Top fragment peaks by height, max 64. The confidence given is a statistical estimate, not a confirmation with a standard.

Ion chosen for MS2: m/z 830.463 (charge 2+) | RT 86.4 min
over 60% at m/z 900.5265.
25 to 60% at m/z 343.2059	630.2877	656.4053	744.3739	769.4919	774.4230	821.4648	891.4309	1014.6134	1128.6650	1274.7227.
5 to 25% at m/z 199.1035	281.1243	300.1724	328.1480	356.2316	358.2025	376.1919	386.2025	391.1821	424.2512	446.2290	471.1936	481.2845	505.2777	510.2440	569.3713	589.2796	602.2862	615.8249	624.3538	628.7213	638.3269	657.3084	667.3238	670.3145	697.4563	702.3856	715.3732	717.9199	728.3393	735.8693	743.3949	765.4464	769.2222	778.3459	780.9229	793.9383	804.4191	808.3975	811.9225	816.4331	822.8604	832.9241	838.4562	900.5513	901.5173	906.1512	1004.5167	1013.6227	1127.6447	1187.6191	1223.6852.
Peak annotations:
  343.2059 y(3)
  569.3713 y(5)
  656.4053 y(6)
  769.4919 y(7)
  900.5265 y(8)
  1013.6227 y(9)
  1127.6447 y(10)
  1274.7227 y(11)
  386.2025 b(5)
  891.4309 b(9)
  1004.5167 b(10)
  630.2877 b(7)-NH3
  1187.6191 b(12)-NH3
  821.4648 precursor-H2O^2+
Sequence: LGSGAFNLMLSLLPAR
Certainty: 0.99
Other contenders: none found
PTMs: none
Calculated mass: 1658.9178 Da
Intensity explained: 35%
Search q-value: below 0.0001
Organism: Homo sapiens

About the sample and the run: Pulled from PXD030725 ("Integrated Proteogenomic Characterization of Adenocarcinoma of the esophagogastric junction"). The sample was obtained from Homo sapiens. Enzyme used for proteolysis: trypsin. The instrument was autoflex.